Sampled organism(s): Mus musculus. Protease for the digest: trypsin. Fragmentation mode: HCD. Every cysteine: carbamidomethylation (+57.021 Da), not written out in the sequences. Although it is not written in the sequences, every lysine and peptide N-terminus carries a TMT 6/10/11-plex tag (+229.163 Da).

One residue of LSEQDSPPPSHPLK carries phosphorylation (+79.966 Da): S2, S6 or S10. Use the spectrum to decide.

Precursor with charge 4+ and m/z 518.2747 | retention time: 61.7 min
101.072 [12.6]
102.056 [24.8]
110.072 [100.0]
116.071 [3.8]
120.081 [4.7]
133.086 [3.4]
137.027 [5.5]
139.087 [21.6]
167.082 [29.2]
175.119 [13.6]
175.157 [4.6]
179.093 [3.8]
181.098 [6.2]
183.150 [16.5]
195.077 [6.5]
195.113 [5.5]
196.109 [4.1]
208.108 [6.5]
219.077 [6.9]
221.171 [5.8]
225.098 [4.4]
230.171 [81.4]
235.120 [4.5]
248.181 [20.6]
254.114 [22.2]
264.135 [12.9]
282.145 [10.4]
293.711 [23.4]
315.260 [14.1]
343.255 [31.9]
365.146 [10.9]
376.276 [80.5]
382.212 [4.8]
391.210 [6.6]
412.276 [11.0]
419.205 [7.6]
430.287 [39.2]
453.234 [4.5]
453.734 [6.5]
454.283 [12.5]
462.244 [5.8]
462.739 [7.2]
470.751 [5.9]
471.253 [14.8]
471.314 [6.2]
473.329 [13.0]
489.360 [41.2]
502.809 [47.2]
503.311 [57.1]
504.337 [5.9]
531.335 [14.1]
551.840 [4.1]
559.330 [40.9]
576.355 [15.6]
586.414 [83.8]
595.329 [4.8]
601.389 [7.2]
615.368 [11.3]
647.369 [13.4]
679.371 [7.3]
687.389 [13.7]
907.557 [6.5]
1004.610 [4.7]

The modification is located at S6, i.e. LSEQDS(ph)PPPSHPLK. Compatible with b2 at 430.287, b3 at 559.330 and b4 at 687.389: S6. Not compatible: S2. The modification must be on S6, not on S10, to fit y6^2+ at 454.283, y7^2+ at 502.809 and y6 at 907.557.

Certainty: 0.99
Fragment matches: imm. Q (101.072), imm. E (102.056), imm. H (110.072), internal-PP (195.113), internal-SH (225.098), cleaved tag (230.171), internal-HP (235.120), internal-PPS-H2O (264.135), internal-PPS (282.145), y3^2+ (293.711), a1 (315.260), b1 (343.255), y1 (376.276), b2-H2O (412.276), internal-PPSH (419.205), b2 (430.287), y6^2+ (454.283), y2 (489.360), y7^2+ (502.809), y7^2+ isotope (503.311), a3 (531.335), b3 (559.330), y3 (586.414), b4 (687.389), y6 (907.557), y7 (1004.610)